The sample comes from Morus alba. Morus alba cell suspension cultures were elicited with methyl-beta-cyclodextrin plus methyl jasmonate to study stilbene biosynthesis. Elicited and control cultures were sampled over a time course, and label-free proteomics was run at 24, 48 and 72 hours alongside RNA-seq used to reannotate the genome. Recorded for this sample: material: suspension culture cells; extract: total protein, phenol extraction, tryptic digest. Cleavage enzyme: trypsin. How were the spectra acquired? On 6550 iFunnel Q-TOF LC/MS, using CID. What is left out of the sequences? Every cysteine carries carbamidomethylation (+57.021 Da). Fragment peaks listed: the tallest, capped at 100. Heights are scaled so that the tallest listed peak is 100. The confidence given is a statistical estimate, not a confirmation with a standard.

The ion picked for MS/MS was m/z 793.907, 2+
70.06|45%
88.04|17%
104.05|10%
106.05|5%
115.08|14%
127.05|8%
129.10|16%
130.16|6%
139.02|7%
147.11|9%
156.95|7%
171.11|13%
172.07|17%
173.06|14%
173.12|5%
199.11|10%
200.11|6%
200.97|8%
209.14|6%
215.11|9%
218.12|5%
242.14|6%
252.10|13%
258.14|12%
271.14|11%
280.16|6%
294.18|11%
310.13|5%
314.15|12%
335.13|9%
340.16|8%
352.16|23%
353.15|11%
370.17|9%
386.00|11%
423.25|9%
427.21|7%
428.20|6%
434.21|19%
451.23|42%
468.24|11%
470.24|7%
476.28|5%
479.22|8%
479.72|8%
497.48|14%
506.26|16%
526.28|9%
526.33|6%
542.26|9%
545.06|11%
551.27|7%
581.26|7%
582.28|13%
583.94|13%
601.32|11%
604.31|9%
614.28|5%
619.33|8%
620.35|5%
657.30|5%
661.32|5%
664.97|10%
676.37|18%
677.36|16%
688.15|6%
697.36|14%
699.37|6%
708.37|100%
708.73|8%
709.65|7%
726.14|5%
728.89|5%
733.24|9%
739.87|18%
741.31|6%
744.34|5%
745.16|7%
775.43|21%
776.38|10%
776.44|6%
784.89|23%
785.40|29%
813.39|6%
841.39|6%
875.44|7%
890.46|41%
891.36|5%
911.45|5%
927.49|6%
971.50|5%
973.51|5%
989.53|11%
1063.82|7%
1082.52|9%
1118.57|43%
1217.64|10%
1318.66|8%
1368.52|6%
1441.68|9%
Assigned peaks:
147.11 y_1
506.26 y_5
676.37 y_7
775.43 y_8
890.46 y_9
989.53 y_10
1118.57 y_11
1217.64 y_12
708.37 y_14++
172.07 b_2
370.17 b_4
697.36 b_7
911.45 b_9
601.32 y_6-H2O
971.50 y_10-H2O
551.27 y_11-NH3++
699.37 y_14-H2O++
252.10 b_3-NH3
352.16 b_4-H2O
353.15 b_4-NH3
451.23 b_5-H2O
581.26 b_6-NH3
784.89 prec-H2O++
785.40 prec-NH3++
199.11 int(PT)
70.06 P immonium
88.04 D immonium
Hits:
* GNPTVEVDVGLSNGTK: 99%
PTMs: none; Chemical formula: C66H111N19O26; Monoisotopic mass: 1585.7948 Da; Share of listed intensity explained: 48%; Cleavages seen: 9 of 15